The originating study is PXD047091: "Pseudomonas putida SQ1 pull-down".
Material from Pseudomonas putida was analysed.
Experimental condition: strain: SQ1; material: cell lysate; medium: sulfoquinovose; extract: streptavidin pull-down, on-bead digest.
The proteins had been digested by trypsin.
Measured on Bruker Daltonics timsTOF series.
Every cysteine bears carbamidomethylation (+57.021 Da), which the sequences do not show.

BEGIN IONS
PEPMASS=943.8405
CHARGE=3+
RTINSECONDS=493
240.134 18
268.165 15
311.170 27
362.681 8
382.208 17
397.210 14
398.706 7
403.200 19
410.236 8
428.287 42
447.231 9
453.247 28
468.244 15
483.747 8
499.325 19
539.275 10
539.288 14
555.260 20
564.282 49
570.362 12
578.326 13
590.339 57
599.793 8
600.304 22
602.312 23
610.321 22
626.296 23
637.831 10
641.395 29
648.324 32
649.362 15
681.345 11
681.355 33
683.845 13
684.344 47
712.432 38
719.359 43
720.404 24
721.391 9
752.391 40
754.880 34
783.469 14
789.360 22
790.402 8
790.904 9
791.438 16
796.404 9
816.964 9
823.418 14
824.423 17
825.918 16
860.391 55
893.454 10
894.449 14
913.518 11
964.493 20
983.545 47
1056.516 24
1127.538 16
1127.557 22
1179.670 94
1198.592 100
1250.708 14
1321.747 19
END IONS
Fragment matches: 240.134 -> internal APA, 268.165 -> internal APV, 311.170 -> internal AAAP, 397.210 -> internal PVAE, 403.200 -> b(4), 410.236 -> internal PVAAA, 428.287 -> y(4), 468.244 -> internal PVAEA, 499.325 -> y(5), 555.260 -> internal PAPM(+15.99)AA, 570.362 -> y(6), 590.339 -> y(13) 2+, 641.395 -> y(7), 712.432 -> y(8), 783.469 -> y(9), 789.360 -> b(8), 860.391 -> b(9), 893.454 -> b(10)-CH4SO, 964.493 -> b(11)-CH4SO, 983.545 -> y(11), 1179.670 -> y(13), 1250.708 -> y(14), 1321.747 -> y(15)
Peptide matches:
  YAPAPM(+15.99)AAAPAAAPVAAAAPVAEAAAAAPALK (85%)
  none of these (15%)
Modifications: oxidation on M6
Monoisotopic mass: 2828.4895 Da
Matched intensity: 42%
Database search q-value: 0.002
Protein: Biotin carboxyl carrier protein of acetyl-CoA carboxylase (ID616_03215, A0ABD7BEA7)
Organism: Pseudomonas putida
Measured neutral mass: 2828.500 Da
Specificity: one end was not made by the enzyme